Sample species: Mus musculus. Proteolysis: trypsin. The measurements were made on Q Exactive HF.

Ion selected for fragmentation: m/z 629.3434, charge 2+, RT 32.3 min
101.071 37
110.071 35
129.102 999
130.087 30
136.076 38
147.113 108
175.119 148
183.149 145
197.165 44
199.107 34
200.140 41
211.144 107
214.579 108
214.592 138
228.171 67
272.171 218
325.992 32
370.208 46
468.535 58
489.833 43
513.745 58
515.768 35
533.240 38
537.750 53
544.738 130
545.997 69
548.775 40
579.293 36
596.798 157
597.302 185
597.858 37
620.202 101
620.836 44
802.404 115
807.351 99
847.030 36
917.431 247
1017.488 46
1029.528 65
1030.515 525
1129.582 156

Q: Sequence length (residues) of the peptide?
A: Its length is 10 residues.

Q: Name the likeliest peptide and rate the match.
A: KVLDEQIQER, very strong

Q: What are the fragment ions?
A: imm Q = 101.071, y(1) = 175.119, b(2)-NH3 = 211.144, b(2) = 228.171, internal-QIQ = 370.208, prec-NH3^2 = 620.836, y(6) = 802.404, y(7) = 917.431, y(8) = 1030.515, y(9) = 1129.582

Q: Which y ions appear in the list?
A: y1, y6, y7, y8 and y9.

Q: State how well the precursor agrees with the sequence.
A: The mass error is -0.2 ppm, as the calculated m/z is 629.3435.

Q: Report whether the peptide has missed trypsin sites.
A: Cleavage was missed after K1, for a total of 1.